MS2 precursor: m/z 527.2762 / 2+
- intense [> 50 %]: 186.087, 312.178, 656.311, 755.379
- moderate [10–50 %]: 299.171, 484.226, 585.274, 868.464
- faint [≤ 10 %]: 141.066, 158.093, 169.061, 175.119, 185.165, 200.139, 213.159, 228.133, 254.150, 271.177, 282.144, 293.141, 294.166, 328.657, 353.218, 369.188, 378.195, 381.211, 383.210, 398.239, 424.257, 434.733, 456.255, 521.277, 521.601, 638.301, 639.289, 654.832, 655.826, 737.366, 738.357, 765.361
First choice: ANIVATGDHR
Certainty: 0.99
Modifications: none | Elemental formula: C43H72N16O15 | Error: +1.5 ppm | Intensity explained: 93% | Cleavages seen: 7 of 9 | From protein: Dihydrolipoamide acetyltransferase component of pyruvate dehydrogenase complex (Amuc_0885, B2UQI3) | Position in protein: 391-400 | Measured neutral mass: 1052.538 Da | Order not fixed by the main ion series: A1-N2, G7-D8
Fragment assignments: y6 at 656.311, b2 at 186.087, y7 at 755.379, y2 at 312.178, b3 at 299.171, y5 at 585.274, y8 at 868.464, y4 at 484.226, y1 at 175.119, b2-NH3 at 169.061, a3 at 271.177, y6-H2O at 638.301, int(IV-CO) at 185.165, b4 at 398.239, y7^2+ at 378.195, y7-H2O at 737.366, int(NI-CO) at 200.139, y7-NH3 at 738.357, a2 at 158.093, y8^2+ at 434.733, int(IV) at 213.159, b4-NH3 at 381.211, y6-NH3 at 639.289, y6^2+ at 328.657, int(NI) at 228.133, y7-H2O^2+ at 369.188, y2-H2O at 294.166, y5^2+ at 293.141, b3-NH3 at 282.144

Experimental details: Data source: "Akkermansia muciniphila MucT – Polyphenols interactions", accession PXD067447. The origin of the sample is Akkermansia muciniphila ATCC BAA-835. Conditions of this sample: strain: MucT (ATCC BAA-835); material: cells; medium: basal medium; treatment: vehicle control; time: 12 h. The protease used was trypsin. Mass spectrometer: Orbitrap Exploris 480. Fragmentation method: HCD.